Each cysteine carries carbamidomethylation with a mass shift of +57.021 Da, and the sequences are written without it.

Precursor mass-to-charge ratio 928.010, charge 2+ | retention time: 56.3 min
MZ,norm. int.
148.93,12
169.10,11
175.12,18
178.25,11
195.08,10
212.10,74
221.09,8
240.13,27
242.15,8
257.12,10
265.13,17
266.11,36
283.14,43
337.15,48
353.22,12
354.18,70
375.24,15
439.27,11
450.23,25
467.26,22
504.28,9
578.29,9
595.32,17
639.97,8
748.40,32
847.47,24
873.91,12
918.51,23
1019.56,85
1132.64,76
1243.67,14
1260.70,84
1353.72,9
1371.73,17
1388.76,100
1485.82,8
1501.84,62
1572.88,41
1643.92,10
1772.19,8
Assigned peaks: 175.12 [y1+ +R] | 375.24 [y3+ +TV] | 504.28 [y4+ +E] | 748.40 [y6+ +ML] | 847.47 [y7+ +V] | 918.51 [y8+ +A] | 1019.56 [y9+ +T] | 1132.64 [y10+ +I] | 1260.70 [y11+ +Q] | 1388.76 [y12+ +Q] | 1501.84 [y13+ +L] | 1572.88 [y14+ +A] | 1643.92 [y15+ +A] | 212.10 [b2+ +NP] | 283.14 [b3+ +A] | 354.18 [b4+ +A] | 467.26 [b5+ +L] | 595.32 [b6+ +Q] | 1243.67 [y11-NH3+] | 1371.73 [y12-NH3+] | 195.08 [b2-NH3+] | 265.13 [b3-H2O+] | 266.11 [b3-NH3+] | 337.15 [b4-NH3+] | 450.23 [b5-NH3+] | 578.29 [b6-NH3+] | 439.27 [a5+] | 169.10 [internal PA] | 240.13 [internal PAA] | 242.15 [internal LQ] | 257.12 [internal QQ] | 353.22 [internal PAAL]
Sequence: NPAALQQITAVMLETVR
Chance of being right: 0.99
Calculated monoisotopic mass: 1854.0033 Da
Intensity explained: 93%
Bonds covered: 13 of 16
Observed mass: 1854.005 Da
Residues the ladder does not order: N1-P2, M12-L13, T15-V16

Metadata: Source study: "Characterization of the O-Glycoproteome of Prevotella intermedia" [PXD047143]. Species: Prevotella intermedia ATCC 25611 = DSM 20706. Sample conditions: strain: ATCC 25611. Digestion protease: trypsin. The data come from Orbitrap Fusion Lumos.